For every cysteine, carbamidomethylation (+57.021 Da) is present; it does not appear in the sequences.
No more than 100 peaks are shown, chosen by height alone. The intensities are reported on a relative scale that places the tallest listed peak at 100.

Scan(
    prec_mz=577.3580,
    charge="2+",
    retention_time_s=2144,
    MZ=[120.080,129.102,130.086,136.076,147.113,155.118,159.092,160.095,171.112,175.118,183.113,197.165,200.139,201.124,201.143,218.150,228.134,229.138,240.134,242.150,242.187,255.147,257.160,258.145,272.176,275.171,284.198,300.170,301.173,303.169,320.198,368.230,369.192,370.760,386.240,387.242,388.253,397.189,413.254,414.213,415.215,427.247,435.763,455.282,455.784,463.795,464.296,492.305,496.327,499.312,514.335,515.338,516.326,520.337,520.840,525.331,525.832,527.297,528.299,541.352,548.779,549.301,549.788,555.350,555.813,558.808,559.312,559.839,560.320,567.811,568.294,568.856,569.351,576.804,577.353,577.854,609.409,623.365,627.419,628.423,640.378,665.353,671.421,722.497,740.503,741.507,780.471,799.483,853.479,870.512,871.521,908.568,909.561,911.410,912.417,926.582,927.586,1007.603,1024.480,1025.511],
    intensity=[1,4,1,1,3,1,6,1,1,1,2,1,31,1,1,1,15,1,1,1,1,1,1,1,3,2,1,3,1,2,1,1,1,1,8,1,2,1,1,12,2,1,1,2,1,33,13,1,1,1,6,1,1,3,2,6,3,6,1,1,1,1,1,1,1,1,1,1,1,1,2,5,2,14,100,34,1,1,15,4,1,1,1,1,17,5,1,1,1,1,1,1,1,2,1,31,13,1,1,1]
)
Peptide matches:
1. NIWIIKPAAK, 0.99
PTMs: none; Theoretical neutral mass: 1152.7019 Da; Mass error: -0.4 ppm; Cleavages seen: 8 of 9
Peak labels: y1-H2O = 129.102 | y1-NH3 = 130.086 | y1 = 147.113 | Imm-W = 159.092 | Imm-W iso1 = 160.095 | a2 = 200.139 | y2-NH3 = 201.124 | a2 iso1 = 201.143 | y2 = 218.150 | b2 = 228.134 | b2 iso1 = 229.138 | internal-PAA = 240.134 | internal-IK = 242.187 | internal-IW-CO = 272.176 | internal-IW = 300.170 | internal-IW iso1 = 301.173 | y4-H2O = 368.230 | y4 = 386.240 | y4 iso1 = 387.242 | b3-NH3 = 397.189 | internal-IWI = 413.254 | b3 = 414.213 | b3 iso1 = 415.215 | y8-NH3(2+) = 455.282 | y8-NH3(2+) iso1 = 455.784 | y8(2+) = 463.795 | y8(2+) iso1 = 464.296 | y5 = 514.335 | y5 iso1 = 515.338 | y9(2+) = 520.337 | y9(2+) iso1 = 520.840 | b4 = 527.297 | b4 iso1 = 528.299 | internal-WIIK = 541.352 | y6 = 627.419 | y6 iso1 = 628.423 | b5 = 640.378 | y7 = 740.503 | y7 iso1 = 741.507 | y8 = 926.582 | y8 iso1 = 927.586 | b9 = 1007.603

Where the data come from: Sample conditions: run type: standard. Fragmentation was done with HCD. No biological sample was used; the peptides were synthesised.